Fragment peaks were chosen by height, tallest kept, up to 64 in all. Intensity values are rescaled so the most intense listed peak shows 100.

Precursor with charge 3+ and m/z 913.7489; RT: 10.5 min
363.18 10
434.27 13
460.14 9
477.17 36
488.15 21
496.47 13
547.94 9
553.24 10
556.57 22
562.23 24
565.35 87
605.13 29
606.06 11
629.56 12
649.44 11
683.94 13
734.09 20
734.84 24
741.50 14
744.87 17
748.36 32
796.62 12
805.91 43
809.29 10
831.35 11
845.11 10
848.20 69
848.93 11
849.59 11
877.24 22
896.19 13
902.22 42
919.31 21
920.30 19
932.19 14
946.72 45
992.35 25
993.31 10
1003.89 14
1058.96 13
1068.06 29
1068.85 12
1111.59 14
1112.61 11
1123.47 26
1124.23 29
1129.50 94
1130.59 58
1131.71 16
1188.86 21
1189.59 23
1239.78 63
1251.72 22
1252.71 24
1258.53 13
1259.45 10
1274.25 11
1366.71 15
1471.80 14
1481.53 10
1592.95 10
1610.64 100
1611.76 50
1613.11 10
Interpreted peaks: [(363.18, "y3+"), (434.27, "b1+"), (460.14, "y4-NH3+ or y8++"), (477.17, "y4+"), (565.35, "y10++"), (605.13, "y5+"), (606.06, "y5+ isotope"), (649.44, "b3+"), (734.09, "y6+"), (741.50, "b10++"), (744.87, "y13++"), (748.36, "b4+"), (805.91, "b11++"), (809.29, "y14++"), (831.35, "y7-NH3+"), (848.20, "y7+"), (877.24, "b5+"), (902.22, "b13-H2O++ or y8-NH3+"), (919.31, "y8+"), (932.19, "y16++"), (946.72, "b14++"), (992.35, "b6+"), (993.31, "b6+ isotope"), (1003.89, "b15++"), (1058.96, "b16-H2O++"), (1068.06, "b16++"), (1123.47, "b7+"), (1129.50, "y10+"), (1130.59, "y10+ isotope"), (1188.86, "b18++"), (1239.78, "b19++"), (1251.72, "b8+"), (1258.53, "y11+"), (1259.45, "y11+ isotope"), (1274.25, "b20-H2O++"), (1366.71, "b9+"), (1481.53, "b10+"), (1610.64, "b11+"), (1611.76, "b11+ isotope")]
ID: [+304.2054]-ESQVEDMQDDEPLANEQNTSR
Reliability: 99%
Molecular formula: C102[13C]7H175N32[15N]O47S
Explained intensity: 75%
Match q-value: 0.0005
Protein: Essential nuclear protein 1 (ENP1, P38333)
Precursor neutral mass: 2738.225 Da

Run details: The sample originates from Saccharomyces cerevisiae. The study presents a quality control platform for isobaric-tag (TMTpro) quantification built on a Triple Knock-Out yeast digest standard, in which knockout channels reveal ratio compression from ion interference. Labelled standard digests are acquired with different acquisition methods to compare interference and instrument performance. Enzyme used for proteolysis: trypsin. Ion dissociation was performed by CID. Expect fragment mass errors of up to 0.5 m/z.